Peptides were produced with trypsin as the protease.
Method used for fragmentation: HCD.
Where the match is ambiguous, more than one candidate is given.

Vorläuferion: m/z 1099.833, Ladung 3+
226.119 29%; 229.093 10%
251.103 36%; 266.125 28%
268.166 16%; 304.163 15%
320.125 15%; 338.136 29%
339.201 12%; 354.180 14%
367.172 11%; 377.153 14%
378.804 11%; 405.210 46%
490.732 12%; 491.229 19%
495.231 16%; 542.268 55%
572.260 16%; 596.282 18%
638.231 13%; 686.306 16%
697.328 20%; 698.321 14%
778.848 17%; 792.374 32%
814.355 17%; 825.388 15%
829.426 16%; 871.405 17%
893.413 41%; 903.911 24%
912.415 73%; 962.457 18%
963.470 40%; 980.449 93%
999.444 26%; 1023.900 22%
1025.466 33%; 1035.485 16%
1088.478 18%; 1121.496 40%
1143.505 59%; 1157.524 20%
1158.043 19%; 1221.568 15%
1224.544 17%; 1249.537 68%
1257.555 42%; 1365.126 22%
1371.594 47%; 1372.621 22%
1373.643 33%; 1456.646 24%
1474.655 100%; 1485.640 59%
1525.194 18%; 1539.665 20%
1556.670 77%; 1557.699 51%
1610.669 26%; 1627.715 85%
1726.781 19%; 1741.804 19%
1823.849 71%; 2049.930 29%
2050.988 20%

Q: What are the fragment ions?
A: 304.16 is y2 | 405.21 is y3 | 542.27 is y4 | 792.37 is y6 | 893.41 is y7 | 980.45 is y8 | 490.73 is y8++ | 1143.51 is y9 | 572.26 is y9++ | 1257.56 is y10 | 1371.59 is y11 | 686.31 is y11++ | 1485.64 is y12 | 1556.67 is y13 | 778.85 is y13++ | 1627.72 is y14 | 814.36 is y14++ | 1726.78 is y15 | 1823.85 is y16 | 912.42 is y16++ | 1157.52 is y20++ | 1221.57 is y21++ | 251.10 is b2 | 338.14 is b3 | 1121.50 is b10 | 1249.54 is b11 | 1474.66 is b13 | 1741.80 is b16 | 871.41 is b16++ | 1539.67 is y13-NH3 | 1610.67 is y14-NH3 | 903.91 is y16-NH3++ | 320.13 is b3-H2O | 1456.65 is b13-H2O | 226.12 is int QP | 229.09 is int NN | 266.13 is int QH | 268.17 is int PVA | 339.20 is int PVAA | 354.18 is int QPQ | 367.17 is int TQH | 495.23 is int TQHQ

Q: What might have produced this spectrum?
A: SYSSQTTTQHQPQPVAANNNYSTSYHTER
Certainty: 0.99

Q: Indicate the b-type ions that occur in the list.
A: b2, b3, b10, b11, b13 and b16.